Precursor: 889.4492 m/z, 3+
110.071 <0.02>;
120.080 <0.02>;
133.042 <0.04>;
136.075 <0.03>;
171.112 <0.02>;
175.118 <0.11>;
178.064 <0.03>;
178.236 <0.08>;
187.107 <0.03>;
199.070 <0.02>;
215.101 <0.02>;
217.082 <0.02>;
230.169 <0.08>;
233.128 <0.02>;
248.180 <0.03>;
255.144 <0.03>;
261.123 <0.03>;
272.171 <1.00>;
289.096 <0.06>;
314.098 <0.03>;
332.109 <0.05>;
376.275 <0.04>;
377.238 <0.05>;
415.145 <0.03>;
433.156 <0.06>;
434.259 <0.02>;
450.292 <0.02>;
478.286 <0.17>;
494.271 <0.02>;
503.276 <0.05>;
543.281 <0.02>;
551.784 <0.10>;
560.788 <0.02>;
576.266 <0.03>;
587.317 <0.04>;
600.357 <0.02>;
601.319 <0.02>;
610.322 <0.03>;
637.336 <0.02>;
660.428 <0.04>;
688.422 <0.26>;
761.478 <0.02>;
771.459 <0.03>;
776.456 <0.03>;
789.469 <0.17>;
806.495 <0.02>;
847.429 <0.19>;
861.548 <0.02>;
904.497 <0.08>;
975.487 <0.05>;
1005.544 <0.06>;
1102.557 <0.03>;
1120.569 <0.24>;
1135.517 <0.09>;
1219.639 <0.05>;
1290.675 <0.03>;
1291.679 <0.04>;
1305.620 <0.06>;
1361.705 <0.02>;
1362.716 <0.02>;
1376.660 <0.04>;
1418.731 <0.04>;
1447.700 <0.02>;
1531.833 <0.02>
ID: [TMT6plex]-FTPLTN[Deamidated]TDVAAGLC[Carbamidomethyl]QPYLSDPR, 99%
Modifications: a TMT 6/10/11-plex tag on the N-terminus, deamidation on N6 and carbamidomethylation on C14; Chemical formula: C115[13C]4H185N28[15N]O38S; Error: -0.1 ppm; Explained intensity: 85%; Cleavages seen: 17 of 21; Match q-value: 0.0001; Precursor neutral mass: 2665.326 Da
Labelled peaks: imm. F (120.08), imm. C(cam) (133.04), imm. Y (136.08), int(VA) (171.11), y1 (175.12), int(DV-CO) (187.11), int(TN[Deamidated]-H2O) (199.07), int(DV) (215.10), int(TN[Deamidated]) (217.08), tag ion (230.17), int(PY-CO) (233.13), y2-NH3 (255.14), int(PY) (261.12), y2 (272.17), int(C[Carbamidomethyl]Q) (289.10), int(N[Deamidated]TD-H2O) (314.10), int(N[Deamidated]TD) (332.11), b1 (377.24), int(TN[Deamidated]TD) (433.16), a2 (450.29), b2 (478.29), int(PYLSD) (576.27), y5 (587.32), a4 (660.43), b4 (688.42), a5 (761.48), b5-H2O (771.46), b5 (789.47), y7 (847.43), b6 (904.50), y8 (975.49), b7 (1005.54), b8-H2O (1102.56), b8 (1120.57), y9 (1135.52), b9 (1219.64), b10 (1290.68), b10 iso1 (1291.68), y11 (1305.62), b11 (1361.71), b11 iso1 (1362.72), y12 (1376.66), b12 (1418.73), y13 (1447.70)

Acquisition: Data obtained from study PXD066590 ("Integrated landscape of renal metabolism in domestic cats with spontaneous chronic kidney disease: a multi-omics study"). Sample origin: Felis catus. Experimental condition: material: kidney cortex. Peptides were generated by digestion with trypsin. MS used: Orbitrap Fusion Lumos.